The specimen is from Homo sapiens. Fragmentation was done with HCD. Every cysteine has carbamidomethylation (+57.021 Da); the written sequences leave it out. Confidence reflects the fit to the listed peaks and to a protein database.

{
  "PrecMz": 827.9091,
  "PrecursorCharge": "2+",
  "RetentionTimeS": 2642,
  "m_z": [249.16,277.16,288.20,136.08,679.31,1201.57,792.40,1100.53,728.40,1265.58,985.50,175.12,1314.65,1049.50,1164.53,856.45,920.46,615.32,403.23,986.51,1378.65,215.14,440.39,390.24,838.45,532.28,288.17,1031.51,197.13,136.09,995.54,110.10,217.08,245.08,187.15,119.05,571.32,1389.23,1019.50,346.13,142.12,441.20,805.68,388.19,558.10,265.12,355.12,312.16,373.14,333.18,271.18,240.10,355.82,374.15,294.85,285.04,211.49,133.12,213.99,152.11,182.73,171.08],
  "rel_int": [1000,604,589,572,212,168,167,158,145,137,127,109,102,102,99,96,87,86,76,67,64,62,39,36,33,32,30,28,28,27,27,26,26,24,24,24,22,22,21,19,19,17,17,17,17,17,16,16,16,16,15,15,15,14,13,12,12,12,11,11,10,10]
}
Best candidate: YLLTDEQIM[+15.9949]EDLR [0.99]
Theoretical neutral mass: 1653.7920 Da | Intensity explained: 83% | Cleavages seen: 11 of 12 | Protein match: Sin3 histone deacetylase corepressor complex component SDS3 (SUDS3, Q9H7L9) | Precursor neutral mass: 1653.804 Da
Fragment ions:
  136.08 imm Y
  175.12 y1+
  187.15 internal LT-CO
  197.13 internal LT-H2O
  215.14 internal LT
  217.08 internal TD
  245.08 internal DE
  249.16 a2+
  271.18 y2-NH3+
  277.16 b2+
  288.20 y2+
  346.13 internal TDE
  373.14 internal DEQ
  388.19 y6-NH3++
  390.24 b3+
  403.23 y3+
  532.28 y4+
  615.32 y5-CH4SO+
  679.31 y5+
  728.40 y6-CH4SO+
  792.40 y6+
  856.45 y7-CH4SO+
  920.46 y7+
  1049.50 y8+
  1100.53 y9-CH4SO+
  1164.53 y9+
  1201.57 y10-CH4SO+
  1265.58 y10+